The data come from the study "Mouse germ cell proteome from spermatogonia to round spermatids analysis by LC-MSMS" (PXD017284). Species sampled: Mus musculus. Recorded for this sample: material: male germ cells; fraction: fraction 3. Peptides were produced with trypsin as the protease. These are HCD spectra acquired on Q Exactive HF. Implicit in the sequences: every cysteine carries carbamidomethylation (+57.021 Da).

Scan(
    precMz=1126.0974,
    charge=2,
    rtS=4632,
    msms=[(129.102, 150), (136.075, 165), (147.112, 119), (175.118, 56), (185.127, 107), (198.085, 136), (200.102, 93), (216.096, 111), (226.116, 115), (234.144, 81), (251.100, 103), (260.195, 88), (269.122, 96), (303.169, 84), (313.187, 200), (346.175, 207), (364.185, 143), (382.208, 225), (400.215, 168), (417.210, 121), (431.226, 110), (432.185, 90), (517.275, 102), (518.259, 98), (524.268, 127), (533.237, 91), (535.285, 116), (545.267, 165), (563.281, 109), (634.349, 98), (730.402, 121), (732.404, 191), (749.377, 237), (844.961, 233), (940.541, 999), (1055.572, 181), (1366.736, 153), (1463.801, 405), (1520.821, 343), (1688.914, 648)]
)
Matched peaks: {"147.112": "y1 +K", "260.195": "y2 +L", "730.402": "y6", "940.541": "y8 +PI", "1055.572": "y9 +D", "1366.736": "y12 +PTL", "1463.801": "y13 +P", "732.404": "y13²⁺", "1520.821": "y14 +G", "1688.914": "y16 +PA", "844.961": "y16²⁺", "185.127": "b2 +LA", "313.187": "b3 +Q", "400.215": "b4 +S", "563.281": "b5 +Y", "129.102": "y1-H2O", "382.208": "b4-H2O", "545.267": "b5-H2O", "535.285": "a5", "198.085": "internal-QS-H2O", "200.102": "internal-AQ", "216.096": "internal-QS", "226.116": "internal-PAG", "251.100": "internal-SY", "524.268": "internal-PPTLD", "136.075": "immonium Y"}
Candidate: LAQSYPAGPPTLDPINDLQLK
Reliability: 0.99
Modifications: none | Molecular formula: C102H163N25O32 | Error: -4.2 ppm | Cleavages seen: 12 of 20 | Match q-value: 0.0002 | Precursor neutral mass: 2250.180 Da